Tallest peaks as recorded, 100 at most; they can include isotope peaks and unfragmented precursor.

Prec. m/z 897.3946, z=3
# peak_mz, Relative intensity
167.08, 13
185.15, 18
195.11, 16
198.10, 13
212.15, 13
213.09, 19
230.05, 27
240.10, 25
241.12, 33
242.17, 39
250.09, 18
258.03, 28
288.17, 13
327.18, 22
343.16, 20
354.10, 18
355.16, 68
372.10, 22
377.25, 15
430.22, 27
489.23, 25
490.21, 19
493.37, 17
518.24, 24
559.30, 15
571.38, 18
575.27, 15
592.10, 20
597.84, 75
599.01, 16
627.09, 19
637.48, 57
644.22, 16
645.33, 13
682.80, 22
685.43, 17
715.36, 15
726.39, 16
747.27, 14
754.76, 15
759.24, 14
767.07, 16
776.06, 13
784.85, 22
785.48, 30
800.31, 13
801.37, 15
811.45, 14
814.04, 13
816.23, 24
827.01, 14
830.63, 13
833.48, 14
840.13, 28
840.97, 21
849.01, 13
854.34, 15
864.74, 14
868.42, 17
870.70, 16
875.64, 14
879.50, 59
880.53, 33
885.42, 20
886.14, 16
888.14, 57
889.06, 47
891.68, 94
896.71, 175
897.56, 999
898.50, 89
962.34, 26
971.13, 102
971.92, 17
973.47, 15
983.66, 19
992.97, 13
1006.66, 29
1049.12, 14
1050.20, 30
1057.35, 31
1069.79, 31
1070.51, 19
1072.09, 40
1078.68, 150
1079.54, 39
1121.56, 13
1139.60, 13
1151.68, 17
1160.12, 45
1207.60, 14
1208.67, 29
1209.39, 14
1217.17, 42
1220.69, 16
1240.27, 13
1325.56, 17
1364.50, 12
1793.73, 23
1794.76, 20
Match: QENYGSAFPQGGENR[+10.0083]NENEESTSK[+8.0142]
Conf.: 0.99
PTMs: a heavy SILAC label on R15 and a heavy SILAC label on K24; Calculated mass: 2689.1607 Da; Precursor error: +0.5 ppm; Matched intensity: 27%; Order not fixed by the main ion series: Q1-E2, G11-E13, N14-E19, S23-K24
Fragment assignments:
| m/z | ion |
|---|---|
| 242.17 | y2 |
| 343.16 | y3 |
| 430.22 | y4 |
| 559.30 | y5 |
| 1325.56 | y11 |
| 784.85 | y14^2 |
| 849.01 | y15^2 |
| 1793.73 | y16 |
| 971.13 | y17^2 |
| 1006.66 | y18^2 |
| 1050.20 | y19^2 |
| 1078.68 | y20^2 |
| 1160.12 | y21^2 |
| 1217.17 | y22^2 |
| 258.03 | b2 |
| 372.10 | b3 |
| 592.10 | b5 |
| 240.10 | b2-H2O |
| 241.12 | b2-NH3 |
| 354.10 | b3-H2O |
| 355.16 | b3-NH3 |
| 575.27 | b5-NH3 |
| 879.50 | b8-H2O |
| 992.97 | b18-H2O^2 |
| 230.05 | a2 |
| 891.68 | parent-H2O^3 |
| 1794.76 | y16 isotope |

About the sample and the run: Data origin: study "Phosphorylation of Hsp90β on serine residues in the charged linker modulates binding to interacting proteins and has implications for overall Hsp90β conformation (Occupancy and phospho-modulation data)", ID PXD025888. In terms of species, the sample is from Homo sapiens. Measurements were performed with Orbitrap Fusion as the instrument. Fragment tolerance: 0.5 m/z.